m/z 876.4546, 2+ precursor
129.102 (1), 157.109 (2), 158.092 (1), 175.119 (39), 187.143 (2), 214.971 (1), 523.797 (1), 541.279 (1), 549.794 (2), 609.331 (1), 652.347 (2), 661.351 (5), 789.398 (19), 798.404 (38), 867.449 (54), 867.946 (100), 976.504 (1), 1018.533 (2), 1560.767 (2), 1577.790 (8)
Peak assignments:
mz,ion
175.119,y1+ +R
523.797,y8++
661.351,y11++ +STS
1018.533,b9+
1577.790,b14+
789.398,b14++
157.109,y1-H2O+
158.092,y1-NH3+
652.347,y11-H2O++
1560.767,b14-NH3+
187.143,a2+
867.449,prec-H2O++
867.946,prec-NH3++
Sequences that fit:
* TISESTSRRPSVFER (0.90)
Molecular formula: C73H122N24O26
Theoretical neutral mass: 1750.8962 Da
Share of listed intensity explained: 84%
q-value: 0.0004
Protein match: Zinc finger CCCH domain-containing protein 13 (Zc3h13, E9Q784)
Position in protein: 15-29
Taxon: Mus musculus

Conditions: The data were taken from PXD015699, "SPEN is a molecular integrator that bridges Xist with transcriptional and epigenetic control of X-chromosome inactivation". The sample originates from Mus musculus. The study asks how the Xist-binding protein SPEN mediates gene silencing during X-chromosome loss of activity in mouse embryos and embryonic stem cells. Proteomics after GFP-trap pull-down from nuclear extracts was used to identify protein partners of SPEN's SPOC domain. Conditions of this sample: material: nuclear extract; extract: GFP-trap immunoprecipitate. The protease used was trypsin. The measurements used Q Exactive HF-X as the mass spectrometer and HCD for fragmentation.